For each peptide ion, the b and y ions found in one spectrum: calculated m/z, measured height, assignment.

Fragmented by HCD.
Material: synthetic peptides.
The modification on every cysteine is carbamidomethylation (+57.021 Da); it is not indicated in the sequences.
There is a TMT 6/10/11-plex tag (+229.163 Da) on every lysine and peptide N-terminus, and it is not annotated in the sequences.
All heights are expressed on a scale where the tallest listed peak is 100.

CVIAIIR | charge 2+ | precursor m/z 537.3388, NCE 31
175.119 ... 99 "y1"
288.203 ... 6 "y2"
390.201 ... 22 "b1"
489.269 ... 22 "b2"
602.353 ... 28 "b3"
673.390 ... 78 "b4"
684.477 ... 28 "y6"
786.474 ... 100 "b5"
899.559 ... 43 "b6"

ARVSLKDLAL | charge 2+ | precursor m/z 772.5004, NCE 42
132.102 ... 1 "y1"
301.207 ... 8 "b1"
457.308 ... 13 "b2"
556.377 ... 2 "b3"
557.379 ... 9 "b6++"
614.893 ... 100 "b7++"
622.400 ... 1 "y9++"
643.409 ... 3 "b4"
671.435 ... 11 "b8++"
706.953 ... 10 "b9++"
756.493 ... 6 "b5"
788.508 ... 3 "y5"
901.592 ... 1 "y6"
988.624 ... 4 "y7"
1087.692 ... 2 "y8"
1228.778 ... 2 "b7"

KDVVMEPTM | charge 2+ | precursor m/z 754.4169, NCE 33
150.058 ... 4 "y1"
251.106 ... 25 "y2"
348.159 ... 47 "y3"
450.800 ... 37 "b4++"
477.201 ... 2 "y4"
516.320 ... 49 "b5++"
580.841 ... 100 "b6++"
587.428 ... 7 "b1"
629.367 ... 27 "b7++"
679.891 ... 15 "b8++"
702.455 ... 14 "b2"
801.523 ... 12 "b3"
900.592 ... 17 "b4"
1031.632 ... 17 "b5"
1160.675 ... 34 "b6"

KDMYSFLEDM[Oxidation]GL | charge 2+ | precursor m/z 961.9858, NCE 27
336.159 ... 8 "y3"
451.186 ... 8 "y4"
580.228 ... 3 "y5"
587.428 ... 4 "b1"
615.833 ... 12 "b6++"
672.375 ... 19 "b7++"
693.312 ... 3 "y6"
702.455 ... 13 "b2"
736.897 ... 32 "b8++"
794.410 ... 100 "b9++"
833.496 ... 2 "b3"
840.381 ... 2 "y7"
867.928 ... 39 "b10++"
896.439 ... 23 "b11++"
927.413 ... 2 "y8"
996.559 ... 7 "b4"
1083.591 ... 5 "b5"
1221.517 ... 2 "y10"
1230.659 ... 8 "b6"
1343.743 ... 9 "b7"
1472.786 ... 7 "b8"
1587.813 ... 3 "b9"

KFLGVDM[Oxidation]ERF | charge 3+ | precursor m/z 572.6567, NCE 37
166.086 ... 5 "y1"
294.218 ... 17 "b1++"
322.187 ... 11 "y2"
367.752 ... 19 "b2++"
424.294 ... 19 "b3++"
451.230 ... 4 "y3"
452.805 ... 18 "b4++"
559.852 ... 100 "b6++"
587.428 ... 2 "b1"
598.265 ... 7 "y4"
633.370 ... 5 "b7++"
697.891 ... 4 "b8++"
713.292 ... 2 "y5"
869.382 ... 5 "y7"
982.466 ... 2 "y8"
1129.535 ... 2 "y9"

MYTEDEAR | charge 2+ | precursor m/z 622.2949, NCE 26
175.119 ... 21 "y1"
246.156 ... 100 "y2"
361.211 ... 14 "b1"
375.199 ... 65 "y3"
490.226 ... 15 "y4"
524.274 ... 7 "b2"
619.268 ... 2 "y5"
625.322 ... 4 "b3"
720.316 ... 4 "y6"
754.364 ... 19 "b4"
869.391 ... 75 "b5"
883.379 ... 14 "y7"
998.434 ... 89 "b6"
1069.471 ... 18 "b7"

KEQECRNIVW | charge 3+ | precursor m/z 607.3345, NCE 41
205.097 ... 55 "y1"
294.218 ... 21 "b1++"
304.166 ... 11 "y2"
358.739 ... 47 "b2++"
422.768 ... 42 "b3++"
487.290 ... 100 "b4++"
567.305 ... 70 "b5++"
587.428 ... 19 "b1"
645.355 ... 26 "b6++"
687.394 ... 13 "y5"
702.377 ... 70 "b7++"
716.471 ... 9 "b2"
758.919 ... 17 "b8++"
847.424 ... 45 "y6"
973.572 ... 13 "b4"
976.467 ... 17 "y7"
1104.526 ... 30 "y8"
1233.568 ... 28 "y9"

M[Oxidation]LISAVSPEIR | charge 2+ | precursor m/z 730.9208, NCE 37
175.119 ... 64 "y1"
288.203 ... 100 "y2"
377.206 ... 19 "b1"
486.280 ... 2 "y9++"
490.290 ... 10 "b2"
514.298 ... 18 "y4"
601.330 ... 14 "y5"
603.374 ... 8 "b3"
690.406 ... 10 "b4"
700.399 ... 9 "y6"
761.443 ... 9 "b5"
771.436 ... 17 "y7"
858.468 ... 48 "y8"
860.511 ... 8 "b6"
947.543 ... 7 "b7"
971.552 ... 29 "y9"
1084.636 ... 32 "y10"
1173.639 ... 4 "b9"

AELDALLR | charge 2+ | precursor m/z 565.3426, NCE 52
175.119 ... 72 "y1"
288.203 ... 9 "y2"
301.207 ... 19 "b1"
401.287 ... 3 "y3"
430.250 ... 36 "b2"
472.324 ... 35 "y4"
543.334 ... 13 "b3"
587.351 ... 2 "y5"
658.361 ... 100 "b4"
700.435 ... 3 "y6"
729.398 ... 17 "b5"
829.478 ... 1 "y7"
842.482 ... 1 "b6"

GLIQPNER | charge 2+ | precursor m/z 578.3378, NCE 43
175.119 ... 100 "y1"
287.192 ... 47 "b1"
304.162 ... 10 "y2"
400.276 ... 95 "b2"
418.204 ... 2 "y3"
513.360 ... 63 "b3"
515.257 ... 25 "y4"
641.418 ... 42 "b4"
643.316 ... 6 "y5"
756.400 ... 7 "y6"
852.514 ... 3 "b6"
869.484 ... 3 "y7"